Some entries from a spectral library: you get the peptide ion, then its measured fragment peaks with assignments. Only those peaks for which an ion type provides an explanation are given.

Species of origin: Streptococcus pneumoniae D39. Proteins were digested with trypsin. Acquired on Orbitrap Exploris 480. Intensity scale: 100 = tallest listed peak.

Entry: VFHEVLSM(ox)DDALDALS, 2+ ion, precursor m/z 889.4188
157.133 16 internal-AL-CO
185.128 12 internal-AL
201.124 17 y2-H2O
219.133 19 y2
229.118 13 internal-EV
300.156 26 internal-DAL
384.204 9 b3
513.247 31 b4
586.263 24 b10-H2O^2
595.262 76 b10^2
612.316 68 b5
621.769 13 b11-H2O^2
630.780 40 b11^2
725.403 57 b6
744.846 9 b13^2
745.343 12 b13^2+i
794.417 11 b7-H2O
812.423 16 b7
1074.487 12 b9
1189.518 33 b10
1242.536 11 b11-H2O
1260.557 100 b11
1488.650 23 b13
1559.719 18 b14
Assignment confidence: confident

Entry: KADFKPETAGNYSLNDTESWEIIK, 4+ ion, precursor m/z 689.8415
260.197 33 y2
315.168 21 b3
373.280 21 y3
403.163 27 internal-ESW
429.210 17 internal-WEI
462.234 26 b4
470.555 20 b13^3
502.326 27 y4
571.782 43 b11-NH3^2
580.290 52 b11^2
590.330 22 b5
653.312 18 b12-NH3^2
661.826 38 b12^2
696.333 50 b13-H2O^2
705.342 51 b13^2
775.431 100 y6
847.402 19 y14-H2O^2
886.475 45 y7-H2O
904.474 62 y7
1005.523 41 y8
1120.553 32 y9
1217.575 19 y10-NH3
1234.594 49 y10
Assignment confidence: confident